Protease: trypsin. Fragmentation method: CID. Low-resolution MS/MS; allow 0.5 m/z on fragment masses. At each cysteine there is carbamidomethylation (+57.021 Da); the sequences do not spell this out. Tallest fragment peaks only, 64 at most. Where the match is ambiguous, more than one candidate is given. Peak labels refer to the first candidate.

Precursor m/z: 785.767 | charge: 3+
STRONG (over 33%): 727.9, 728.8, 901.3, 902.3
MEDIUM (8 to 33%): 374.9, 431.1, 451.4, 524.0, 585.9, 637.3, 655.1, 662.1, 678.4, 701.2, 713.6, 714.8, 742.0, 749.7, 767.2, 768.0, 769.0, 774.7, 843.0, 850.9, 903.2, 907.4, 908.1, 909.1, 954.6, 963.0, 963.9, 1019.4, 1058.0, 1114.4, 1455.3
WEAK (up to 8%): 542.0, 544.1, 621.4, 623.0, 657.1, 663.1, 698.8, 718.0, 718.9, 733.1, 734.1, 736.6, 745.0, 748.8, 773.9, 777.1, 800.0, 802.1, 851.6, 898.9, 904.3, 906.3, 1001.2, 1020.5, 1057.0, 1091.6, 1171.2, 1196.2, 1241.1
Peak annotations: 431.1 y4; 544.1 y5; 657.1 y6; 901.3 y8; 1114.4 y10; 749.7 y14²⁺; 850.9 y16²⁺; 907.4 y17²⁺; 963.9 y18²⁺; 1057.0 y20²⁺; 542.0 b5; 655.1 b6; 742.0 b7; 585.9 b11²⁺; 621.4 b12²⁺; 678.4 b13²⁺; 727.9 b14²⁺; 906.3 b17²⁺; 963.0 b18²⁺; 1019.4 b19²⁺; 524.0 b5-H2O; 718.9 b14-H2O²⁺; 767.2 b15-H2O²⁺; 902.3 y8 13C
Candidates:
  ELDALLSDEALANVPFLILGNK (confidence 99%)
Mods: none
Intensity explained: 53%
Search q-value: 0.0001
Stretches of unproven order: E1-L2, D3-A4, E9-L11, P15-F16, G20-K22